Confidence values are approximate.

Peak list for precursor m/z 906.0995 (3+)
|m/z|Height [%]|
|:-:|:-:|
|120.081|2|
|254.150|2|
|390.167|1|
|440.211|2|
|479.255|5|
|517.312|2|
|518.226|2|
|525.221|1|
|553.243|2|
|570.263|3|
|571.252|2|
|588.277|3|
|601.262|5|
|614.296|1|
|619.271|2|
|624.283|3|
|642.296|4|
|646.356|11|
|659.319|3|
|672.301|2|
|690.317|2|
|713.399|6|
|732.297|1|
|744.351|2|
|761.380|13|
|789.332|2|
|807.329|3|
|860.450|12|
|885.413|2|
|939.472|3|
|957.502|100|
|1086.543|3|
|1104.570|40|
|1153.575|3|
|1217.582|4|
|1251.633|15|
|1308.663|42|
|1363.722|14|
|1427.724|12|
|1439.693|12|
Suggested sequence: ATVANMAPEYGATMGFFPVDEQTLR
How sure: 99%
Molecular formula: C120H182N30O38S2; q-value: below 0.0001; Species: Toxoplasma gondii
Peak assignments: 120.081 F immonium | 254.150 b3-H2O | 390.167 internal PEY | 440.211 b5-NH3 | 479.255 y8^2 | 517.312 y4 | 518.226 internal PEYGA | 571.252 b6-NH3 | 588.277 b6 | 619.271 internal PEYGAT | 642.296 b7-NH3 | 646.356 y5 | 659.319 b7 | 744.351 y6-NH3 | 761.380 y6 | 860.450 y7 | 885.413 b9 | 957.502 y8 | 1104.570 y9 | 1251.633 y10 | 1308.663 y11 | 1439.693 y12

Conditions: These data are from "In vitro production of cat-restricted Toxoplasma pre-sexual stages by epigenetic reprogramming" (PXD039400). Species listed for the study: Homo sapiens and Toxoplasma gondii RH. Sample details: strain: RH AP2XII-1 mAID / AP2XI-2 mAID; material: infected human foreskin fibroblast cells; genotype: AP2XII-1 and AP2XI-2 conditional double knockdown (auxin-inducible degron); treatment: indole-3-acetic acid (AP2 depletion); time: 48 h; medium: DMEM with 10% fetal bovine serum. The enzyme used for digestion was trypsin. Acquisition instrument: Q Exactive HF.